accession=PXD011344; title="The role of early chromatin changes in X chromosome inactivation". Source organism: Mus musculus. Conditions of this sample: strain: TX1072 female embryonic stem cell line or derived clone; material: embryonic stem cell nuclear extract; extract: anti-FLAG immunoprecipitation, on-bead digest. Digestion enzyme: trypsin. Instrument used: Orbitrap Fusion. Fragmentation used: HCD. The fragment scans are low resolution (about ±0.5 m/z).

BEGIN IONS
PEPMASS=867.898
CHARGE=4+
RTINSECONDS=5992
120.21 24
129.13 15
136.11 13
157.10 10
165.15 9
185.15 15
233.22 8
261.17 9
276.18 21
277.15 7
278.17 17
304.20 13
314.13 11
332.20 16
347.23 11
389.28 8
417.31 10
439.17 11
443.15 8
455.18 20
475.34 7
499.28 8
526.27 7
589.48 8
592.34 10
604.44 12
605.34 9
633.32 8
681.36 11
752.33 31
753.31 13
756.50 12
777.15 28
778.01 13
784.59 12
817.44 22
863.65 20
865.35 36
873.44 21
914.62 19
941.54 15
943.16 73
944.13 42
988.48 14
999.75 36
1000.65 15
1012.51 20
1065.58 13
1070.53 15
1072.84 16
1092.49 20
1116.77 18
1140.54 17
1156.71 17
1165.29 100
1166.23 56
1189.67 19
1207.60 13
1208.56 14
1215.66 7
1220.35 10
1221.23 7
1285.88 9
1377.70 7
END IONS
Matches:
1) FRC[+47.9847]PEALFQPSFLGMESCGIHETTFNSIMK [fairly high, 85%]
2) another sequence or form [very low, 15%]
PTMs: trioxidation on C3
Molecular formula: C152H230N38O47S4
Explained intensity: 53%
Neutral mass: 3467.563 Da
Order taken from the database: F1-R2, P4-E5, S11-F12, M15-E16, S17-C18, G19-I20, T23-F25, N26-I28, M29-K30
Peak labels:
- 278.17: y2
- 592.34: y5
- 941.54: y8
- 1070.53: y9
- 1207.60: y10
- 1377.70: y12
- 784.59: y14++
- 914.62: y16++
- 943.16: y17++
- 999.75: y18++
- 1116.77: y20++
- 1165.29: y21++
- 777.15: y21+++
- 304.20: b2
- 455.18: b3
- 681.36: b5
- 752.33: b6
- 865.35: b7
- 1012.51: b8
- 1140.54: b9
- 129.13: y1-H2O
- 261.17: y2-NH3
- 1189.67: y10-H2O
- 276.18: a2
- 863.65: prec-H2O++++
- 753.31: b6 M+1